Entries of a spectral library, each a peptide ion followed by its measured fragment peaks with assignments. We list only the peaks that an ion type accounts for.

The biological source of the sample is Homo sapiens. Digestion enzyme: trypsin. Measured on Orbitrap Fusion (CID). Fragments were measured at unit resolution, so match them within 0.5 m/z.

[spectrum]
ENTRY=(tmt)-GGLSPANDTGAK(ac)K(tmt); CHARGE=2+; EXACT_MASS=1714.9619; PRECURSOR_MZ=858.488
#mass/charge	Abund	Annotation
287.2	3	b1+
344.3	14	b2+
376.3	24	y1+
429.3	20	a3+
457.3	25	b3+
526.4	7	b4-H2O+
544.4	55	b4+
545.3	4	b4+ 13C
546.4	17	y2+
586.9	6	y9++
630.4	5	y10++
674.3	18	y4+
712.3	10	b6+
775.5	100	y5+
849.4	24	prec-H2O++
872.5	4	y6-H2O+
890.5	10	y6+
891.7	4	y6+ 13C
924.4	4	b8-NH3+
941.6	78	b8+
1004.6	13	y7+
1042.6	8	b9+
1075.8	6	y8+
1170.7	11	b11+
1171.5	4	b11+ 13C
1172.8	84	y9+
1241.7	3	y10-H2O+
1259.8	26	y10+
1340.8	17	b12+
1429.9	5	y12+
Posterior probability: 99%

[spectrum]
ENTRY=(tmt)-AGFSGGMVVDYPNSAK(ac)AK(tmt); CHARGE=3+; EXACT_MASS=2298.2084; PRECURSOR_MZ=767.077
#mass/charge	Abund	Annotation
376.3	100	y1+
377.3	12	y1+ 13C
447.3	74	y2+
448.3	23	y2+ 13C
518.6	51	b9++
576.2	88	b10++
617.4	50	y3+
618.5	20	y3+ 13C
633.0	29	y9++
657.5	47	b11++
682.5	18	y10++
688.4	25	y4+
706.0	20	b12++
731.8	43	y11++
837.4	27	b7+
871.5	10	y6-H2O+
936.5	18	b8+
969.6	16	y7-NH3+
986.6	61	y7+
1035.5	21	b9+
1150.4	38	b10+
1313.7	29	b11+
Posterior probability: 99%

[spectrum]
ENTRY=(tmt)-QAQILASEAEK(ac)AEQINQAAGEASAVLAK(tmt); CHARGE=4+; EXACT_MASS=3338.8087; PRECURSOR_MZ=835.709
#mass/charge	Abund	Annotation
376.3	55	y1+
377.3	11	y1+ 13C
447.3	80	y2+
448.4	9	y2+ 13C
560.4	44	y3+
561.4	8	y3+ 13C
659.4	34	y4+
660.5	11	y4+ 13C
721.1	32	b11++
730.4	11	y5+
756.4	51	b12++
820.8	24	b13++
854.6	9	b6+
888.8	100	y7+
941.9	86	b15++
1063.1	36	b17++
1070.6	4	b8+
1098.6	33	b18++
1134.0	34	b19++
Posterior probability: 99%

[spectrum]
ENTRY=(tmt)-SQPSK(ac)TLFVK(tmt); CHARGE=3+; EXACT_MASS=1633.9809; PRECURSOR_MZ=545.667
#mass/charge	Abund	Annotation
376.5	51	y1+
441.8	14	b6-H2O++
445.3	5	b2+
450.9	16	b6++
475.4	37	y2+
476.4	5	y2+ 13C
498.5	100	b7-H2O++
507.4	65	b7++
581.0	67	b8++
622.3	81	y3+
629.2	2	b4+
630.5	68	b9++
735.4	3	y4+
799.4	2	b5+
900.6	5	b6+
Posterior probability: 95%

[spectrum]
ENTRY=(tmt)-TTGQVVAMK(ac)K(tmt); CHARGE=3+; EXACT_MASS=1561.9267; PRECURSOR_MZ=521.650
#mass/charge	Abund	Annotation
339.3	31	y3++
358.8	15	b5++
374.8	69	y4++
376.3	84	y1+
377.4	7	y1+ 13C
408.4	62	b6++
424.4	14	y5++
443.9	100	b7++
509.4	42	b8++
546.3	44	y2+
547.4	6	y2+ 13C
594.4	73	b9++
617.3	4	b4+
677.4	34	y3+
678.5	5	y3+ 13C
716.4	20	b5+
717.5	4	b5+ 13C
748.5	28	y4+
749.6	5	y4+ 13C
815.4	31	b6+
816.6	4	b6+ 13C
886.5	19	b7+
887.5	7	b7+ 13C
1017.6	3	b8+
Posterior probability: 99%